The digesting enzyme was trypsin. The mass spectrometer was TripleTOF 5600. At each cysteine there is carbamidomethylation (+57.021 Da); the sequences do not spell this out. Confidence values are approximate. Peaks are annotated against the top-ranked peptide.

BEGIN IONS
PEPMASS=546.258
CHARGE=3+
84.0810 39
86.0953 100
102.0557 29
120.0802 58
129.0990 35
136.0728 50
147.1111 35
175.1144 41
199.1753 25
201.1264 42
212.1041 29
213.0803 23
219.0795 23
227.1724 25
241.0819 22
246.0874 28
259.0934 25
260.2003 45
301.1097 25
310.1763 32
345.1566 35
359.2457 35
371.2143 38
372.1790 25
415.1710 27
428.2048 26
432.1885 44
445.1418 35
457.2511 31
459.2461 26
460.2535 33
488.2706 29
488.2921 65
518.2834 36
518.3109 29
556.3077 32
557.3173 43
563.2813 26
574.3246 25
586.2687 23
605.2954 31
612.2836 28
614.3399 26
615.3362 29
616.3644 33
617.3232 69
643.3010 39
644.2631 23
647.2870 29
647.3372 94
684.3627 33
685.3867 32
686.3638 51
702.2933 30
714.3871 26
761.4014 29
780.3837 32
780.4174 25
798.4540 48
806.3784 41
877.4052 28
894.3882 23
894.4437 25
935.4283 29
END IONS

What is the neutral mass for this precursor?
1635.752 Da, found by subtracting 1.00728 from the m/z and multiplying the difference by 3.

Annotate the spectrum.
86.0953 (imm L/I) | 102.0557 (imm E) | 136.0728 (imm Y) | 175.1144 (y1+) | 246.0874 (b2+) | 345.1566 (b3+) | 359.2457 (y3+) | 415.1710 (b4-NH3+) | 432.1885 (b4+) | 488.2921 (y4+) | 617.3232 (y5+) | 644.2631 (b6+) | 780.3837 (y6+) | 877.4052 (y7-NH3+) | 894.4437 (y7+)

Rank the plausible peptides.
1. MNVSPDVNYEELAR: 0.99